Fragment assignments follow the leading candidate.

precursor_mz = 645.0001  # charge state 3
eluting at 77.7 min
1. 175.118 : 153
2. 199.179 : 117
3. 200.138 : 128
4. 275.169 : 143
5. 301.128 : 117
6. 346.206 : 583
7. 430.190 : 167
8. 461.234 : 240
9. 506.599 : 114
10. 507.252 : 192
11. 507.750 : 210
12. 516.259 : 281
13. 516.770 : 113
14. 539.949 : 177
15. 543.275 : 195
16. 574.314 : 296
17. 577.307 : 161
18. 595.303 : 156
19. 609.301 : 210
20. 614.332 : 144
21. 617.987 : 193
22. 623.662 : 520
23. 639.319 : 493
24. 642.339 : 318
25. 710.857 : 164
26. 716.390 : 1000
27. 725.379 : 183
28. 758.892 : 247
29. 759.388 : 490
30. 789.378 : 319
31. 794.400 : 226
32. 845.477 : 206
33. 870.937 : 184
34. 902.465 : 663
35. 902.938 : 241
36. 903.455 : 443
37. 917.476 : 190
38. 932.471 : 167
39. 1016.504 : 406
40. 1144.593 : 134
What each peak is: y3 = 275.169, y4 = 346.206, y5 = 461.234, y6 = 574.314, y8 = 716.390, y9 = 902.465, y10 = 1016.504, y11 = 1144.593, y17^2 = 902.938, b4 = 430.190, b5 = 543.275, b6 = 642.339, b7 = 789.378, b8 = 917.476, b9^2 = 516.259, b10^2 = 609.301, b14^2 = 794.400, y2-H2O = 200.138, y17-CH4SO^2 = 870.937, b7-CH4SO = 725.379, b9-H2O^2 = 507.252, b9-NH3^2 = 507.750, prec-CH4SO^3 = 623.662, prec-NH3^3 = 639.319, int NW = 301.128
Rank 1: KGEDIVM(+15.99)KNWAAIDAGAK
Reliability: high, 99%
Modifications: oxidation on M7
Theoretical neutral mass: 1931.9775 Da
Share of listed intensity explained: 72%
Bonds covered: 12 of 17
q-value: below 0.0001
Order taken from the database: G2-D4, G16-K18

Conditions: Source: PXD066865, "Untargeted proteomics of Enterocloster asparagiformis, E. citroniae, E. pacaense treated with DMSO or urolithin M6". Anaerobic cultures treated 4 h with 50 µM urolithin M6 or DMSO; cells pelleted, PBS-washed, sonicated in Tris/NaCl lysis buffer with protease inhibitors; soluble proteins analysed by untargeted LC-MS/MS on an Orbitrap Fusion. Experimental condition: material: cell lysate; treatment: vehicle (DMSO); time: 4 h. enzyme=trypsin. Instrument = Orbitrap Fusion.